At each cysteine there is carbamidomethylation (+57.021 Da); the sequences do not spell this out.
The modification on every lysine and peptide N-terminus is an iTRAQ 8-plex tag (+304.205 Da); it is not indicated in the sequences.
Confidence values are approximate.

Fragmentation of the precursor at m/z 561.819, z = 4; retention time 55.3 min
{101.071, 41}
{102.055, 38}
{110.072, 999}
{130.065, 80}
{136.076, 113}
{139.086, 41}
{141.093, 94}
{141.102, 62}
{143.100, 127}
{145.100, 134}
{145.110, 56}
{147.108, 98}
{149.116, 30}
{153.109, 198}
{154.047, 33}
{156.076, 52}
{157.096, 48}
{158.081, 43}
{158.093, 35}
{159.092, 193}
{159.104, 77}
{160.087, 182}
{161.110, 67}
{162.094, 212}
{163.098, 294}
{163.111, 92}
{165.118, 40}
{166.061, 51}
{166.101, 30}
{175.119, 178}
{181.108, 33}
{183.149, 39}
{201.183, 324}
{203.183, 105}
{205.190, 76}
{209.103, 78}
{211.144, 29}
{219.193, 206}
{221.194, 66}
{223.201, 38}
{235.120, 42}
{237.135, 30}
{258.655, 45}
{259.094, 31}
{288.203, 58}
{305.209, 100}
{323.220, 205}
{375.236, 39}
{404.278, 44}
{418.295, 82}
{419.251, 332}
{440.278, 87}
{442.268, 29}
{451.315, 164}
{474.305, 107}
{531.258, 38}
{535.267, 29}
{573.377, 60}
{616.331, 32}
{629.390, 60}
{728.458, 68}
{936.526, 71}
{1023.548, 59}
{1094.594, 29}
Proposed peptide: NPLVWVHASPEHVVVTR
Est. probability: 0.99
PTMs: only the fixed ones
Elemental formula: C96[13C]7H162N29[15N]O26
Monoisotopic mass: 2243.2482 Da
Bonds covered: 11 of 16
Source protein: Inter-alpha-trypsin inhibitor heavy chain H4 (ITIH4, Q14624)
Location: 789-805
Protein's organism: Homo sapiens
Residues whose order the peaks leave open: P2-L3, W5-V6, P10-H12, V15-T16
Annotation: immonium H at 110.07, b1+ at 419.25, immonium W at 159.09, y1+ at 175.12, y4+ at 474.31, y8+ at 936.53, b4+ at 728.46, y5+ at 573.38, b3+ at 629.39, y9+ at 1023.55, y3+ at 375.24, immonium E at 102.06, y1-NH3+ at 158.09, y11++ at 616.33, y10+ at 1094.59

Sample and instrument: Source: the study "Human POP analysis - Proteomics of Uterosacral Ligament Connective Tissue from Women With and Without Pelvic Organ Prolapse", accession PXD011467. Sample source (organism): Homo sapiens. Recorded for this sample: material: uterosacral ligament connective tissue. The peptides come from proteins digested with trypsin. MS instrument: Q Exactive.